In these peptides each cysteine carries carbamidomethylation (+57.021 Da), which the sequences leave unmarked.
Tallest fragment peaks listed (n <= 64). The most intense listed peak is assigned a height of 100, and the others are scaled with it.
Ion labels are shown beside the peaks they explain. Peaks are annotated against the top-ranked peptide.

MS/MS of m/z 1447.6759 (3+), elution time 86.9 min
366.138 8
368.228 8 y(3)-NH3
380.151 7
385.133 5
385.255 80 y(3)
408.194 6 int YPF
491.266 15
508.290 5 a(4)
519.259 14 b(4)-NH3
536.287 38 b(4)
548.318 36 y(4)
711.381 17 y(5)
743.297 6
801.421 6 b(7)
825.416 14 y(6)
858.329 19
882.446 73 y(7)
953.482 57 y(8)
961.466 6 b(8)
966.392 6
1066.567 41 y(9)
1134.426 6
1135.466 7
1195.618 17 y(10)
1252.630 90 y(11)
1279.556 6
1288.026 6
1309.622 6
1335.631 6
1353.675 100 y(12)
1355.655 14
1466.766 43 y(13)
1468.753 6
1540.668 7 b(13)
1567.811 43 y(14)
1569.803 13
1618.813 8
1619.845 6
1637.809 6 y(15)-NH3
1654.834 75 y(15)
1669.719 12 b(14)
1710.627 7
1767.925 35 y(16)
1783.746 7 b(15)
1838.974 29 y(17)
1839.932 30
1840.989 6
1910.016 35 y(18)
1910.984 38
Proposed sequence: KYPFPPACTSEDFENM[Oxidation]EADSVAALSTLTGELAGNYYPLR
Certainty: firm, 99%
Modified residues: oxidation on M16
Chemical formula: C192H286N46O65S2
Calculated mass: 4339.9930 Da
Error: +3.0 ppm
Share of listed intensity explained: 80%
Cleavages seen: 22 of 38
From protein: Arginine kinase (DPMN_045310, A0A9D4I1A3)
Taxon: Dreissena polymorpha

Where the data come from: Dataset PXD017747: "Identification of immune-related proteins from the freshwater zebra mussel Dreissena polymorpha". Organism of origin: Dreissena polymorpha. The protease here was trypsin. The mass spectrometer used for acquisition was Q Exactive HF.